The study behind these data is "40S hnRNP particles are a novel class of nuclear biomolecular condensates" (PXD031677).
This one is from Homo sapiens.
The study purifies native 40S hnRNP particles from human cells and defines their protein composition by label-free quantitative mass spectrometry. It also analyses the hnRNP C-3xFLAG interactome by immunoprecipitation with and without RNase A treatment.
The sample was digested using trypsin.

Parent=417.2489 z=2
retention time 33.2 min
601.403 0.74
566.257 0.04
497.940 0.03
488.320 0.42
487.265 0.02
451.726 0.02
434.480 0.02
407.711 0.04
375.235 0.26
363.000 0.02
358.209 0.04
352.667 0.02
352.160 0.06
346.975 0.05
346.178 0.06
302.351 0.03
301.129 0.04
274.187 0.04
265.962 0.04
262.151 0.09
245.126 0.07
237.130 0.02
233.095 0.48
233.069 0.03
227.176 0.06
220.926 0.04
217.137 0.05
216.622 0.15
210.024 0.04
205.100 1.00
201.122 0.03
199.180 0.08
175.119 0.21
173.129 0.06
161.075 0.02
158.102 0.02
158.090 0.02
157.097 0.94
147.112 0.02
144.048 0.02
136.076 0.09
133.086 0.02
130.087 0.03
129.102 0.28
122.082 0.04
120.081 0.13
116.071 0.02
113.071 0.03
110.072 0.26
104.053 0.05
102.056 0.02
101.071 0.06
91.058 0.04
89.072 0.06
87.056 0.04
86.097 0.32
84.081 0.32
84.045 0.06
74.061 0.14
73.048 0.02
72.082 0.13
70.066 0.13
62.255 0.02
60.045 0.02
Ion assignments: y1 175.12, y2 262.15, y3 375.24, y4 488.32, y5 601.40, b2 233.10, b3 346.18, y1-17 158.09, y2-17 245.13, y3-17 358.21, a1 74.06, a2 205.10, int LS-28 173.13, int LL-28 199.18, int LS 201.12, int LL 227.18, imm. S 60.05, imm. L/I 86.10, imm. M 104.05
Plausible peptides: {"TMLLLSR": "98%"}
Modified residues: none | Chemical formula: C36H68N10O10S | Calculated monoisotopic mass: 832.4841 Da | Matched intensity: 54% | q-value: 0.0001 | From protein: Double-stranded RNA-specific adenosine deaminase (ADAR, P55265) | Location: 818-824 | Observed mass: 832.483 Da